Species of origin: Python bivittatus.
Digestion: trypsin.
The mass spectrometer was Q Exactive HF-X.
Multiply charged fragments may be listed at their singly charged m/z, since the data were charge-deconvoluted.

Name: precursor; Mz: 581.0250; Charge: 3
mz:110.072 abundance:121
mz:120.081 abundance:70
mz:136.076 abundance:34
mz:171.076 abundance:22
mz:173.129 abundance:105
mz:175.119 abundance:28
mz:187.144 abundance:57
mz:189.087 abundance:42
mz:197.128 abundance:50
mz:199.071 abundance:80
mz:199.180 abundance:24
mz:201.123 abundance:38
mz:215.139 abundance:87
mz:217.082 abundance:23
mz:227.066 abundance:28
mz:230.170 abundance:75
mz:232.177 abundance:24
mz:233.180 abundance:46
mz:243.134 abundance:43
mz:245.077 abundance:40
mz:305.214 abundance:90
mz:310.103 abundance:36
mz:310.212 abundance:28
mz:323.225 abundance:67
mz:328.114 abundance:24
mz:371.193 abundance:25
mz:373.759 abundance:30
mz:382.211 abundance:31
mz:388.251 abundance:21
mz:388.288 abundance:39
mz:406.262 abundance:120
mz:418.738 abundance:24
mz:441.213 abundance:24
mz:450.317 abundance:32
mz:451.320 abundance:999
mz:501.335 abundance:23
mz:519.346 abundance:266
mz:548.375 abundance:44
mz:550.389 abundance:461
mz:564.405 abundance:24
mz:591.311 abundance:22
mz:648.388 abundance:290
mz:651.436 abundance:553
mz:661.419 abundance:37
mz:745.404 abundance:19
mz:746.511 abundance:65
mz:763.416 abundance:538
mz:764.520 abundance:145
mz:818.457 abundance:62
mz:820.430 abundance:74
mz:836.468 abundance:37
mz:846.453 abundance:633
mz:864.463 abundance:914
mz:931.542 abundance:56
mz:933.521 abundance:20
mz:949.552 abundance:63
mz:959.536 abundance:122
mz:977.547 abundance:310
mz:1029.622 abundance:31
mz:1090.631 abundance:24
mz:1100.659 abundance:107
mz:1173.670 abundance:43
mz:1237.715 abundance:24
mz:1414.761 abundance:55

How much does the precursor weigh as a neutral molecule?
The neutral mass is 1740.053 Da, from (m/z − 1.00728) × 3.

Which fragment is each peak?
y1 = 451.320, y2 = 550.389, y3 = 651.436, y4 = 764.520, b1 = 406.262, b2 = 519.346, b3 = 648.388, b4 = 763.416, b5 = 864.463, b6 = 977.547, b7 = 1090.631, y4-H2O = 746.511, y4-H2O++ = 373.759, b2-H2O = 501.335, b4-H2O = 745.404, b5-H2O = 846.453, b6-H2O = 959.536, b8-H2O = 1173.670, a5 = 836.468, a6 = 949.552, int. TV-CO = 173.129, int. TL-CO = 187.144, int. DT-CO = 189.087, int. TL-H2O = 197.128, int. DT-H2O = 199.071, int. TV = 201.123, int. TL = 215.139, int. DT = 217.082, int. ED-H2O = 227.066, int. IE = 243.134, int. ED = 245.077, tag ion = 305.214

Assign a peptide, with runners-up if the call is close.
- (tmtpro)-TIEDTLLTVK(tmtpro) (0.99)

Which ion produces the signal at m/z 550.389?
That's y2 at m/z 550.389, in other words the last 2 residues (VK), charge 1+.

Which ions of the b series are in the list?
b1, b2, b3, b4, b5, b6 and b7.

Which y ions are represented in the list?
y1, y2, y3 and y4.

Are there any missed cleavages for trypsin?
No missed sites.